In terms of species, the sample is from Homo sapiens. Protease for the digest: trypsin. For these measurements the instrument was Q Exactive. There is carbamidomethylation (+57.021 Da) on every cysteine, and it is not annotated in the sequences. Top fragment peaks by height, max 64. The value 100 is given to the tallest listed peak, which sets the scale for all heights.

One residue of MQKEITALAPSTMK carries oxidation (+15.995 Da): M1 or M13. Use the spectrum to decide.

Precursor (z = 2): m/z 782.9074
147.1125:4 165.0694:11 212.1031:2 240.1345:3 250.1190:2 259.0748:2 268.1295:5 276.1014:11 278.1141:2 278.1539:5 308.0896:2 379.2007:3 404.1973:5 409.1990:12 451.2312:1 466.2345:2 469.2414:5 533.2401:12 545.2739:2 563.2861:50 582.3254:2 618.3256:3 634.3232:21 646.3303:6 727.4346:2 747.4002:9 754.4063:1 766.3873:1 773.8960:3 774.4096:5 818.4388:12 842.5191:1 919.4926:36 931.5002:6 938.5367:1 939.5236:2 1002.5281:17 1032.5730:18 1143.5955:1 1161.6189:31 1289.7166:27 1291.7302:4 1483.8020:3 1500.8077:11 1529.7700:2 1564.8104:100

Agreement with y5 at 563.2861, y9 at 919.4926 and y11 at 1161.6189 is found for M1 but not for M13. It is on M1, making the peptide M[Oxidation]QKEITALAPSTMK.

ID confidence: confident
Peak labels:
y1	147.1125
b2-64	212.1031
b2-17	259.0748
b2	276.1014
y2	278.1539
y3	379.2007
b3	404.1973
y4	466.2345
b4-64	469.2414
b4	533.2401
y5-18	545.2739
y5	563.2861
b5-64	582.3254
a5	618.3256
y6	634.3232
b5	646.3303
y7	747.4002
b7-64	754.4063
p-18^2	773.8960
y8	818.4388
y9	919.4926
b8	931.5002
b9-64	938.5367
b9	1002.5281
y10	1032.5730
y11-18	1143.5955
y11	1161.6189
y12	1289.7166
p	1564.8104